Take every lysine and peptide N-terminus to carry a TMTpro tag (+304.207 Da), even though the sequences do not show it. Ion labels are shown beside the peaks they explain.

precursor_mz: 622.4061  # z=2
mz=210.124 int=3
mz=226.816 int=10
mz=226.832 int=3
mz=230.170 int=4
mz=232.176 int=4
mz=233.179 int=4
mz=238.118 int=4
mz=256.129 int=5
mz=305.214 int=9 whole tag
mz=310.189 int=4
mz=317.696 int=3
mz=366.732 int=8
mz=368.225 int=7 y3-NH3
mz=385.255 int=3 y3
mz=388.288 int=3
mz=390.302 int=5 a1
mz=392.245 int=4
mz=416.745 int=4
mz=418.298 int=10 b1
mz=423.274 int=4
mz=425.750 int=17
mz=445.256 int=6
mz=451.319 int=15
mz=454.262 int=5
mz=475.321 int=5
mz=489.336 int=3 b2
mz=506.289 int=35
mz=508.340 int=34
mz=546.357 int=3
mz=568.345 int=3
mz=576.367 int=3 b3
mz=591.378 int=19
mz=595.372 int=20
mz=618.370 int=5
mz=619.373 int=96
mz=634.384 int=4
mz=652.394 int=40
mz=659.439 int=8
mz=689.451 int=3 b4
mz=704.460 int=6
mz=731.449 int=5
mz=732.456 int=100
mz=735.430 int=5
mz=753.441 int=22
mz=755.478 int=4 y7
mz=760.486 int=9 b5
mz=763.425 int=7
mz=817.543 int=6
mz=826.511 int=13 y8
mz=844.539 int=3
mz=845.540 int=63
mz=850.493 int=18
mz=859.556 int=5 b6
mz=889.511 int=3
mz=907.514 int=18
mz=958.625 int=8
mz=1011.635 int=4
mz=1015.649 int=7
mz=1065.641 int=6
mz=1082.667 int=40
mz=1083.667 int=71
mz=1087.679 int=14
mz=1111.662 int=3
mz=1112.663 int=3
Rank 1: IASIAVPLR [90%]
Modified residues: only the fixed ones | Molecular formula: C51[13C]7H103N13[15N]2O14 | Matched intensity: 9% | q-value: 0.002

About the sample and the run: Digestion protease: trypsin. Data acquired on Orbitrap Fusion Lumos.